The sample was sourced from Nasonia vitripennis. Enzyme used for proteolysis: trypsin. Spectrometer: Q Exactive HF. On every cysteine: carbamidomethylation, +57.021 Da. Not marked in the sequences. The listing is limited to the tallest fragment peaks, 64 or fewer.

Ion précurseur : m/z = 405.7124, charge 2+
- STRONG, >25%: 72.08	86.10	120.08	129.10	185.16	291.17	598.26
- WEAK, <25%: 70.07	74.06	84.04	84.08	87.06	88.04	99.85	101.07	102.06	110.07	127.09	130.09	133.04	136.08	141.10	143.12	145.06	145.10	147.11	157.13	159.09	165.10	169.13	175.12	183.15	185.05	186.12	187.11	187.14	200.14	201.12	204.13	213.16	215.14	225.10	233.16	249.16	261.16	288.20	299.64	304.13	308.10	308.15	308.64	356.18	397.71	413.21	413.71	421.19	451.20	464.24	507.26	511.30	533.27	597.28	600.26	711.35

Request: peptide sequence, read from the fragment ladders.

The precursor m/z of 405.7124 at charge 2+ translates to a neutral mass of 809.410 Da.

y ladder, read from the C-terminal end, beginning with water plus a proton (19.018):
y1 147.11: +128.09 = K
y2 204.13: +57.02 = G
y3 291.17: +87.04 = S
y4 451.20: +160.03 = C(+57.02)
y5 598.26: +147.06 = F
y6 711.35: +113.09 = L/I
Remaining mass between the last y ion and MH+: 99.07 = V

This spectrum was matched to VLFCSGK, which has a computed mass of 809.411 Da. Caveat: nothing in these steps tells L from I.

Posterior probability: 99%
Peak identities: imm(V) = 72.08; imm(K-NH3) = 84.08; imm(L/I) = 86.10; imm(F) = 120.08; y1-H2O = 129.10; y1-NH3 = 130.09; imm(C(cam)) = 133.04; int. SG = 145.06; y1 = 147.11; a2 = 185.16; y2-H2O = 186.12; y2-NH3 = 187.11; y2 = 204.13; b2 = 213.16; int. LF-CO = 233.16; int. LF = 261.16; y3 = 291.17; y5^2+ = 299.64; int. FC = 308.10; y6^2+ = 356.18; int. LFC = 421.19; y4 = 451.20; y5 = 598.26; y6 = 711.35